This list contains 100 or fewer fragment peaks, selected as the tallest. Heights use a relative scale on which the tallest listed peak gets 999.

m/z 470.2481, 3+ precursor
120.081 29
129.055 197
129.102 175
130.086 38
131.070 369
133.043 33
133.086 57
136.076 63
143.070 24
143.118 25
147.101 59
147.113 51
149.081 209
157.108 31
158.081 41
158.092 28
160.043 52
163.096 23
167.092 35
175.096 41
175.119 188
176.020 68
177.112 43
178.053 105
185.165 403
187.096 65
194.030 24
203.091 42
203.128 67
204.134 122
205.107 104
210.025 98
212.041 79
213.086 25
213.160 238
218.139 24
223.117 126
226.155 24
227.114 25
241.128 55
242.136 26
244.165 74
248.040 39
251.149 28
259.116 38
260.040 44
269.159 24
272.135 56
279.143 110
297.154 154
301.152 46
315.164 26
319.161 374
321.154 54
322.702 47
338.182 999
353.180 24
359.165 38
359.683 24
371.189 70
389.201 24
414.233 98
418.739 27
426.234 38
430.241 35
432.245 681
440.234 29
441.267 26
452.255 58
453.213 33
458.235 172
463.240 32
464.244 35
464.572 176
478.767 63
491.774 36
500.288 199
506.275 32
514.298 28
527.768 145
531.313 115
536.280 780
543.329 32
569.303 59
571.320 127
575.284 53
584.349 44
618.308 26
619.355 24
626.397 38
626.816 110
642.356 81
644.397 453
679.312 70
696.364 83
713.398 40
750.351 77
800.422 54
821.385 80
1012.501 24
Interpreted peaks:
- 175.119: y1
- 338.182: y2
- 453.213: y3
- 569.303: y10(2+)
- 626.816: y11(2+)
- 272.135: b2
- 359.165: b3
- 458.235: b4
- 571.320: b5
- 642.356: b6
- 713.398: b7
- 800.422: b8
- 478.767: b9(2+)
- 536.280: b10(2+)
- 157.108: y1-H2O
- 158.092: y1-NH3
- 321.154: y2-NH3
- 679.312: y5-NH3
- 750.351: y6-NH3
- 821.385: y7-NH3
- 618.308: y11-NH3(2+)
- 696.364: b7-NH3
- 527.768: b10-NH3(2+)
- 430.241: a4
- 464.244: prec-H2O(3+)
- 464.572: prec-NH3(3+)
- 136.076: immonium Y
Potential peptides:
#1 RDSVLAASRDYR | 0.99
PTMs: none
Monoisotopic mass: 1407.7219 Da
Bonds covered: 11 of 11
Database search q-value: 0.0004
Protein: Inositol 1,4,5-trisphosphate-gated calcium channel ITPR1 (Itpr1, P11881)
Location: 1586-1597
Precursor neutral mass: 1407.722 Da

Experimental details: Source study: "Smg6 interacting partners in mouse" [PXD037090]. The sample was sourced from Mus musculus. Sample details: material: testis lysate; treatment: immunoprecipitation with anti-SMG7. Digest: trypsin. Tandem mass spectra were obtained on LTQ Orbitrap Elite by means of HCD fragmentation.